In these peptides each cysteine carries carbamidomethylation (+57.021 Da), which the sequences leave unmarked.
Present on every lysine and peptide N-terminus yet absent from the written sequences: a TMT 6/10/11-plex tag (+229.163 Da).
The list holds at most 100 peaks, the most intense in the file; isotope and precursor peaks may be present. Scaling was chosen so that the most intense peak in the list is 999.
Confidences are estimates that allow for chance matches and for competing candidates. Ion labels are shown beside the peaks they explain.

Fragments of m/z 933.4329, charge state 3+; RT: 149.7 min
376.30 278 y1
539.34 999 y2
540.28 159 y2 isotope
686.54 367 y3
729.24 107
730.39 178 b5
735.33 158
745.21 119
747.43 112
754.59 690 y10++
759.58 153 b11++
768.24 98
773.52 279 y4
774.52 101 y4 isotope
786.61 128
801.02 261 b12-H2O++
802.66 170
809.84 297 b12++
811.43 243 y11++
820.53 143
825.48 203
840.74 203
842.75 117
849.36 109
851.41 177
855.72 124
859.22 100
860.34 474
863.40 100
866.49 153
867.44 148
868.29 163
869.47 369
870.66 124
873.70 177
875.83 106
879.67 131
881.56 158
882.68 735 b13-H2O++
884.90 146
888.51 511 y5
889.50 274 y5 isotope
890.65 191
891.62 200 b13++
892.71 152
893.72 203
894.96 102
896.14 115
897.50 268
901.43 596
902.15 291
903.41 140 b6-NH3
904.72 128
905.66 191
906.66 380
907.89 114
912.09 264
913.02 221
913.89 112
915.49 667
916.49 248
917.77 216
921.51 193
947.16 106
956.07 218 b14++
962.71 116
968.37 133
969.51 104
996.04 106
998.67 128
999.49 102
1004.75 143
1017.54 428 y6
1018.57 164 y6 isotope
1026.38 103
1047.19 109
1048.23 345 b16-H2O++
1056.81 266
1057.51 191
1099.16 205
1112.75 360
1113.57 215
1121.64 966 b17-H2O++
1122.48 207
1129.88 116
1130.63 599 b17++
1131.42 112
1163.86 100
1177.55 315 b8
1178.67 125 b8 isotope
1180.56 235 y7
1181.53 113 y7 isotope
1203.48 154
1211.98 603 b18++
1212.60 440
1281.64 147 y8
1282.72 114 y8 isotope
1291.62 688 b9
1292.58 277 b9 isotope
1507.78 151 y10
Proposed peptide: EAGENW(kyn)QENPETYEDSFYK [85%]
Modifications: oxidation to kynurenine on W6
Cleavages seen: 11 of 18
From protein: Voltage-dependent calcium channel subunit alpha-2/delta-1 (Cacna2d1, O08532)
Taxon: Mus musculus
Precursor neutral mass: 2797.277 Da
Residues whose order the peaks leave open: E1-N5, W6-E8, P10-E11

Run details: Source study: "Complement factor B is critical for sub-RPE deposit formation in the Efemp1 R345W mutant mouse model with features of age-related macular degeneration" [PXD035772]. The specimen is from Mus musculus. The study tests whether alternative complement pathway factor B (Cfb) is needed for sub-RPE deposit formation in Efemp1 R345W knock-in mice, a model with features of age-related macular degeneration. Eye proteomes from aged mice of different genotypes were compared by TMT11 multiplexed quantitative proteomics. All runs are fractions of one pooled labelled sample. Protease: trypsin. Fragmentation was carried out by CID, with Orbitrap Fusion Lumos as the instrument. Fragment masses are of low resolution, good to about 0.5 m/z.